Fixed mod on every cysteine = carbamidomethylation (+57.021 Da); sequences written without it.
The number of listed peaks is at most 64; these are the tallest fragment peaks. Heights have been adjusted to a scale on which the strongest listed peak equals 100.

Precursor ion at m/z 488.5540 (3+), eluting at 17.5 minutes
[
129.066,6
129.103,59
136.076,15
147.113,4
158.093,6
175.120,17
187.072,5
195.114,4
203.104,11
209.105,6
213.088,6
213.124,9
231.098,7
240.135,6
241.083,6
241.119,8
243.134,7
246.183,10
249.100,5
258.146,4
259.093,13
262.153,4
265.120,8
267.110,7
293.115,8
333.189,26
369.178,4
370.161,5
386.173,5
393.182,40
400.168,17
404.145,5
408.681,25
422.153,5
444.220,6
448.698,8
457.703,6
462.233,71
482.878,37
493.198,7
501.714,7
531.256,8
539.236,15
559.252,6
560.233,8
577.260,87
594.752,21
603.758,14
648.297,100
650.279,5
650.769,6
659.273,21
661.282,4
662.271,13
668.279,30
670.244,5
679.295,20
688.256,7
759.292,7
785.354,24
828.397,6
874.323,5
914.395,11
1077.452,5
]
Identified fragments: 175.120 -> y_1+, 262.153 -> y_2+, 333.189 -> y_3+, 462.233 -> y_4+, 577.260 -> y_5+, 648.297 -> y_6+, 785.354 -> y_7+, 393.182 -> y_7++, 914.395 -> y_8+, 457.703 -> y_8++, 539.236 -> y_9++, 603.758 -> y_10++, 668.279 -> y_11++, 258.146 -> b_2+, 679.295 -> b_5+, 408.681 -> b_6++, 501.714 -> b_8++, 158.093 -> y_1-NH3+, 444.220 -> y_4-H2O+, 559.252 -> y_5-H2O+, 560.233 -> y_5-NH3+, 448.698 -> y_8-H2O++, 594.752 -> y_10-H2O++, 659.273 -> y_11-H2O++, 240.135 -> b_2-H2O+, 241.119 -> b_2-NH3+, 369.178 -> b_3-H2O+, 370.161 -> b_3-NH3+, 661.282 -> b_5-H2O+, 662.271 -> b_5-NH3+, 400.168 -> b_6-NH3++, 493.198 -> b_8-NH3++, 482.878 -> precursor-NH3+++, 187.072 -> internal AD, 209.105 -> internal HA, 231.098 -> internal EQ[Deamidated]-CO, 241.083 -> internal EQ[Deamidated]-H2O, 249.100 -> internal EH-H2O, 259.093 -> internal EQ[Deamidated], 265.120 -> internal Q[Deamidated]Y-CO, 267.110 -> internal EH, 293.115 -> internal Q[Deamidated]Y, 136.076 -> immonium Y
Best hit: KEQ[Deamidated]YEHADEASR, probability 99%
Modified residues: deamidation on Q3 | Formula: C60H90N18O25 | Monoisotopic mass: 1462.6325 Da | Precursor mass error: +5.3 ppm | Explained intensity: 80% | Backbone bonds with an ion: 11 of 11 | Taxon: Homo sapiens | Residues whose order the peaks leave open: none

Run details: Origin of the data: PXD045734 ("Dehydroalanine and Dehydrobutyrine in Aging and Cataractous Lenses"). organism=Homo sapiens. Sample details: material: lens fiber cells; extract: urea-insoluble fraction; lens region: inner nucleus. The digesting enzyme was trypsin. Mass spectrometer Q Exactive, fragmentation HCD.